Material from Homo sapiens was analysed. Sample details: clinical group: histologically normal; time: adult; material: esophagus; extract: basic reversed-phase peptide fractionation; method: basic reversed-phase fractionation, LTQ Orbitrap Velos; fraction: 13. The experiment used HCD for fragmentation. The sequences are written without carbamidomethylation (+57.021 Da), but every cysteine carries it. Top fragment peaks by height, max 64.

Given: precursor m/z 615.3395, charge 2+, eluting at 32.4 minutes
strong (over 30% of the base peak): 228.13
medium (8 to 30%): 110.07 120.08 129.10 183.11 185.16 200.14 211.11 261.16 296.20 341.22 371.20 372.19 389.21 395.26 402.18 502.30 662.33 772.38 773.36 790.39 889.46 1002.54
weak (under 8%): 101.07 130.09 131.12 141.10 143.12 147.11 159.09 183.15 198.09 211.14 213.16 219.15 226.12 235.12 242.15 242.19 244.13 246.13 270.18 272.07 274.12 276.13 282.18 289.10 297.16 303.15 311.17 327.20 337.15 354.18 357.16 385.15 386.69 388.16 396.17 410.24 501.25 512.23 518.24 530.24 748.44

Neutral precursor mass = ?
By the relation M = (m/z − 1.00728) × 2, M is 1228.664 Da.

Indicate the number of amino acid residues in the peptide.
Its length is 10 residues.

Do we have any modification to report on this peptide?
No reportable modification.

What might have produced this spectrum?
1) LNLVQCIQNK - 0.99

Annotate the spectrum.
- immonium Q, 101.07
- y1-H2O, 129.10
- y1-NH3, 130.09
- y1, 147.11
- internal LV-CO, 185.16
- a2, 200.14
- b2-NH3, 211.11
- internal LV, 213.16
- b2, 228.13
- internal IQ, 242.15
- y2-NH3, 244.13
- internal CI-CO, 246.13
- y2, 261.16
- internal CI, 274.12
- internal QC, 289.10
- internal NLV, 327.20
- b3, 341.22
- y3-H2O, 371.20
- y3-NH3, 372.19
- internal VQC, 388.16
- y3, 389.21
- internal QCI, 402.18
- internal LVQC, 501.25
- y4, 502.30
- internal QCIQ, 530.24
- y5, 662.33
- y6-NH3, 773.36
- y6, 790.39
- y7, 889.46
- y8, 1002.54